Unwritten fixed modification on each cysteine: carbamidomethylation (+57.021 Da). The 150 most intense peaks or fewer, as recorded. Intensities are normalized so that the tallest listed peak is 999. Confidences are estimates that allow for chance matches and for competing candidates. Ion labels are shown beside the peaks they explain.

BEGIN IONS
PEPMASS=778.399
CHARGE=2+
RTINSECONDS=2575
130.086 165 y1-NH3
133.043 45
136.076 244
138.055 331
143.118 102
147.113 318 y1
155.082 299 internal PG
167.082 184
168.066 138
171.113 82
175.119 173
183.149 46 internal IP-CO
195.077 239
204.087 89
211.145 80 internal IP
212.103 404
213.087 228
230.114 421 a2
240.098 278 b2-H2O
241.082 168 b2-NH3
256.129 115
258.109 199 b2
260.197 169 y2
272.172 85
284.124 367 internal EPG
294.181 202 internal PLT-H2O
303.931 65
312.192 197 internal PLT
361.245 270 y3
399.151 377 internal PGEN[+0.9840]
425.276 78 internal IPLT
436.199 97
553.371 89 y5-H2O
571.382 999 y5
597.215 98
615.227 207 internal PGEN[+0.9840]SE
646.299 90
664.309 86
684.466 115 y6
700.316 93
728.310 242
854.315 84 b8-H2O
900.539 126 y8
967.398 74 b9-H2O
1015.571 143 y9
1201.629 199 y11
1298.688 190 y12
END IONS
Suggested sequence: QEPGEN[+0.9840]SEIPLTLK [near certain, 99%]
Elemental formula: C67H110N16O26; Monoisotopic mass: 1554.7777 Da; Backbone bonds with an ion: 9 of 13; From protein: Glutathione peroxidase (GPX3, A0A9L0SW24); Position in protein: 114-127; Protein's organism: Equus caballus; Residues whose order the peaks leave open: Q1-E2, G4-E5, S7-E8, P10-L11

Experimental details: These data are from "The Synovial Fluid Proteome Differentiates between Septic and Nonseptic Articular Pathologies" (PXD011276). Origin (species): Equus caballus. Conditions of this sample: material: synovial fluid; health: osteochondrosis; extract: ProteoMiner low-abundance protein enrichment, on-bead tryptic digest. Digestion: trypsin. Acquisition instrument: Q Exactive.